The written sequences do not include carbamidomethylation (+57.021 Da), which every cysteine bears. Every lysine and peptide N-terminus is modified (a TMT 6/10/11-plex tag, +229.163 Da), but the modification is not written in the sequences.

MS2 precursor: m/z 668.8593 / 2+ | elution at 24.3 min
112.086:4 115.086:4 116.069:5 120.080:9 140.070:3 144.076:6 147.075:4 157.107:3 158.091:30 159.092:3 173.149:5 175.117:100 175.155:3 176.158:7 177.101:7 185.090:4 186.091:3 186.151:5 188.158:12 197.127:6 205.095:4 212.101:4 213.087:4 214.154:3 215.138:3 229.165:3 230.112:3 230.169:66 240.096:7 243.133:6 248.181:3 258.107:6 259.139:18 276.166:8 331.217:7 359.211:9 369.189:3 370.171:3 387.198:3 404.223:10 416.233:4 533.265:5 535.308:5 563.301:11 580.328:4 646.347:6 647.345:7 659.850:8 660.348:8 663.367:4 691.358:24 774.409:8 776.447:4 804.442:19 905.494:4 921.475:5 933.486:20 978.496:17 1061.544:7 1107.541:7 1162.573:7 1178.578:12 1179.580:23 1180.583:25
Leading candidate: EGFQIEQTR (secure)
Mods: only the fixed ones; Chemical formula: C55[13C]4H94N15[15N]O19; Calculated monoisotopic mass: 1335.6986 Da; Mass error: +4.1 ppm; Explained intensity: 73%; Backbone bonds with an ion: 8 of 8; Measured neutral mass: 1335.704 Da; Order not shown by the fragments: none
Matched peaks:
175.117,y1+
276.166,y2+
404.223,y3+
533.265,y4+
646.347,y5+
774.409,y6+
921.475,y7+
978.496,y8+
359.211,b1+
416.233,b2+
563.301,b3+
691.358,b4+
804.442,b5+
933.486,b6+
1061.544,b7+
157.107,y1-H2O+
158.091,y1-NH3+
259.139,y2-NH3+
387.198,y3-NH3+
331.217,a1+
535.308,a3+
663.367,a4+
776.447,a5+
905.494,a6+
659.850,precursor-H2O++
177.101,internal GF-CO
205.095,internal GF
212.101,internal QT-H2O
215.138,internal IE-CO
230.112,internal QT
240.096,internal EQ-H2O
243.133,internal IE
258.107,internal EQ
112.086,imm R-NH3
120.080,imm F
230.169,whole tag
660.348,precursor-H2O++ iso1

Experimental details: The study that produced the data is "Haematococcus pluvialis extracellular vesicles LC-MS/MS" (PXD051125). Conditions of this sample: organism: Haematococcus pluvialis; material: extracellular vesicles from culture medium; treatment: high light (350 µmol/m2/s) and sodium acetate (45 mM) stress; extract: exosome protein extraction kit, tryptic peptides; method: TMT labelling, HPLC fractionation, LC-MS/MS. The protein sample was treated with trypsin for digestion.